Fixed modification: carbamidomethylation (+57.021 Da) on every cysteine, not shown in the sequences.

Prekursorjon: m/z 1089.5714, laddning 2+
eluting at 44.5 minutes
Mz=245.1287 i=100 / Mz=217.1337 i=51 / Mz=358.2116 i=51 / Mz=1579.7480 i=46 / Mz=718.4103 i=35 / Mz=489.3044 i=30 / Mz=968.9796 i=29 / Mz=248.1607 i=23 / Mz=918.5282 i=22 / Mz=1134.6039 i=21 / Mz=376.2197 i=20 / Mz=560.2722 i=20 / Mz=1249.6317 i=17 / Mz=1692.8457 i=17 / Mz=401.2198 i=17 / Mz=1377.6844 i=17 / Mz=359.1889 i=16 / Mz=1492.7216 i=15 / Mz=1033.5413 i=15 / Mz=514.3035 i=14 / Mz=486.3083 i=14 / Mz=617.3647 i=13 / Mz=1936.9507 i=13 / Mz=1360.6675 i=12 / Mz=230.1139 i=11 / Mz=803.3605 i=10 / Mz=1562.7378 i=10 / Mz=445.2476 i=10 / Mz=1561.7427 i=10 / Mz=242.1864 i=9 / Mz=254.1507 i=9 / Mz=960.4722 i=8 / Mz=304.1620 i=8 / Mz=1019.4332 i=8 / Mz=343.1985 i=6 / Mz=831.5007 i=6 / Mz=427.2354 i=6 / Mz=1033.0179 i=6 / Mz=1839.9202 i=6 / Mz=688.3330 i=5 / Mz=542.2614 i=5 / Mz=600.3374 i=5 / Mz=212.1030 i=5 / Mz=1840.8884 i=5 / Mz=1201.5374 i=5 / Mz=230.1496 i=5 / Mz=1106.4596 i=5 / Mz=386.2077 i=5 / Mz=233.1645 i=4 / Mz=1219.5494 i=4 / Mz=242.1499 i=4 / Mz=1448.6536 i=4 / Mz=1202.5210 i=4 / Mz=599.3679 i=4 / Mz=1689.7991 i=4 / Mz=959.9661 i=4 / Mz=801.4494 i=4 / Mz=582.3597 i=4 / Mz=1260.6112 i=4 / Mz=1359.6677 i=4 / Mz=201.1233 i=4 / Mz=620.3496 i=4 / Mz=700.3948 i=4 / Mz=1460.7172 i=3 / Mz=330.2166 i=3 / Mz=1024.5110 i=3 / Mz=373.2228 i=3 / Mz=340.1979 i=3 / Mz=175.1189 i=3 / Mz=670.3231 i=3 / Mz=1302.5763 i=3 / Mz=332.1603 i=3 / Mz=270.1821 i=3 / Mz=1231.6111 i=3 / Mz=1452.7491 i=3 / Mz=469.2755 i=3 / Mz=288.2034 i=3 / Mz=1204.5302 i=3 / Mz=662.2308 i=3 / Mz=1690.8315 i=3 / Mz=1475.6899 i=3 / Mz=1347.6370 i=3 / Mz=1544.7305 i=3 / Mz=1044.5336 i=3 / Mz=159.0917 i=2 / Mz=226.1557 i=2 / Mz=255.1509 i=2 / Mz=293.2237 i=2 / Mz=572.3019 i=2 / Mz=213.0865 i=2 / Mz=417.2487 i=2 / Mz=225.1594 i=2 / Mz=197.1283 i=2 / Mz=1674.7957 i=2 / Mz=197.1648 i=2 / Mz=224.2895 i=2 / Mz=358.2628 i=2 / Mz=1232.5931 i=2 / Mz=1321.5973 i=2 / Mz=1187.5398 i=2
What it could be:
1. IKPFISDQDTDSITQLQTK (0.99)
Formula: C95H156N24O34 | Mass error: +3.1 ppm | Cleavages seen: 17 of 18 | Neutral mass: 2177.128 Da | Order taken from the database: T18-K19
Fragment assignments: 248.1607 = y2, 376.2197 = y3, 489.3044 = y4, 617.3647 = y5, 718.4103 = y6, 831.5007 = y7, 918.5282 = y8, 1033.5413 = y9, 1134.6039 = y10, 1249.6317 = y11, 1377.6844 = y12, 1492.7216 = y13, 1579.7480 = y14, 1692.8457 = y15, 1839.9202 = y16, 1936.9507 = y17, 968.9796 = y17^2, 1033.0179 = y18^2, 242.1864 = b2, 486.3083 = b4, 801.4494 = b7, 1044.5336 = b9, 1260.6112 = b11, 1347.6370 = b12, 1460.7172 = b13, 230.1496 = y2-H2O, 358.2116 = y3-H2O, 359.1889 = y3-NH3, 600.3374 = y5-NH3, 700.3948 = y6-H2O, 1231.6111 = y11-H2O, 1232.5931 = y11-NH3, 1359.6677 = y12-H2O, 1360.6675 = y12-NH3, 1475.6899 = y13-NH3, 1561.7427 = y14-H2O, 1562.7378 = y14-NH3, 959.9661 = y17-H2O^2, 960.4722 = y17-NH3^2, 1024.5110 = y18-NH3^2, 225.1594 = b2-NH3, 469.2755 = b4-NH3, 582.3597 = b5-NH3, 1544.7305 = b14-NH3, 201.1233 = IS internal, 212.1030 = TQ-H2O internal, 217.1337 = PF-CO internal, 226.1557 = KP internal, 230.1139 = TQ internal, 242.1499 = QL internal, 245.1287 = PF internal, 343.1985 = ITQ internal, 373.2228 = KPF internal, 445.2476 = PFIS internal, 560.2722 = PFISD internal, 688.3330 = PFISDQ internal

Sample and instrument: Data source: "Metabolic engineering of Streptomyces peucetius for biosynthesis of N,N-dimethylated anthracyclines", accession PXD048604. Sample source (organism): Streptomyces peucetius subsp. caesius. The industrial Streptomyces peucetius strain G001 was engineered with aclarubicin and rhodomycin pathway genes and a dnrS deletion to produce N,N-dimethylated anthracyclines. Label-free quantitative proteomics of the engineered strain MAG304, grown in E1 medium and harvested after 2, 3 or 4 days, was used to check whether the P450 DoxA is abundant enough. Proteins were proteolysed with trypsin. Which instrument and fragmentation? Q Exactive HF and HCD.